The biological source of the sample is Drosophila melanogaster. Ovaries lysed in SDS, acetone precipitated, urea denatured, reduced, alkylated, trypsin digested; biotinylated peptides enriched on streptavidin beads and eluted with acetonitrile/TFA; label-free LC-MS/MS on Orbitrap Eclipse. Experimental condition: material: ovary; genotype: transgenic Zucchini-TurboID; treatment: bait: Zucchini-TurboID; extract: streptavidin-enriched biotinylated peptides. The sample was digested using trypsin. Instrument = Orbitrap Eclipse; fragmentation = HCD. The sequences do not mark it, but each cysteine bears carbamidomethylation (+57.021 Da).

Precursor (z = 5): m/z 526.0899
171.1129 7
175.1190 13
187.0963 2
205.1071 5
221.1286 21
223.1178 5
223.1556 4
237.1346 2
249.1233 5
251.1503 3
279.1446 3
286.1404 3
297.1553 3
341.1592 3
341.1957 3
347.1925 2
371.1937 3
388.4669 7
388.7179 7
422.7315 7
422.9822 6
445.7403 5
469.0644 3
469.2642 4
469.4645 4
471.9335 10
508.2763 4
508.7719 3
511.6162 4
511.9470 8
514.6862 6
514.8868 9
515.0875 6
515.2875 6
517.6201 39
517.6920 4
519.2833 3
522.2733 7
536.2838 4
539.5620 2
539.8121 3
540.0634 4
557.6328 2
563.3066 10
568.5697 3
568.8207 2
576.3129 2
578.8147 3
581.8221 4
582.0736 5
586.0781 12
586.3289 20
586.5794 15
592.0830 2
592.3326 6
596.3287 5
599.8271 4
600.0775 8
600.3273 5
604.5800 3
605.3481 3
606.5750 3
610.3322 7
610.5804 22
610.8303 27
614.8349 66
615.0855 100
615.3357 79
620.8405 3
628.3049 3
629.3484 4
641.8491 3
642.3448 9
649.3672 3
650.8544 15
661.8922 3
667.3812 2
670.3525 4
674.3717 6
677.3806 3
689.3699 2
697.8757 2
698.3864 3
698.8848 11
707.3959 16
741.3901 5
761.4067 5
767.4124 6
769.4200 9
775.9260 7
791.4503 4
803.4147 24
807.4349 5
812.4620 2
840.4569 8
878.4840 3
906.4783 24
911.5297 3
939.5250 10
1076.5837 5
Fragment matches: y_1 at 175.1190, y_10++ at 650.8544, y_11++ at 707.3959, y_11+++ at 471.9335, y_12++ at 775.9260, y_12+++ at 517.6201, y_13+++ at 563.3066, y_14+++ at 596.3287, y_15+++ at 629.3484, y_19^5 at 469.0644, y_21^5 at 514.6862, b_2 at 171.1129, b_3 at 286.1404, b_6 at 628.3049, b_7 at 741.3901, b_7++ at 371.1937, b_8 at 840.4569, b_9 at 939.5250, b_10 at 1076.5837, y_10-NH3++ at 642.3448, y_11-NH3++ at 698.8848, y_12-NH3++ at 767.4124, a_8 at 812.4620, a_9 at 911.5297, y_19^5 M+1 at 469.2642, y_19^5 M+2 at 469.4645, y_21^5 M+1 at 514.8868, y_21^5 M+2 at 515.0875, y_21^5 M+3 at 515.2875
ID: GLDADRLVVHHIQVNRAQCLRR (firm)
PTMs: only the fixed ones
Calculated mass: 2625.4146 Da
Mass error: -0.6 ppm
Matched intensity: 26%
From protein: Large ribosomal subunit protein uL22 (RpL17, Q9W3W8)
Position in protein: 106-127
Precursor neutral mass: 2625.413 Da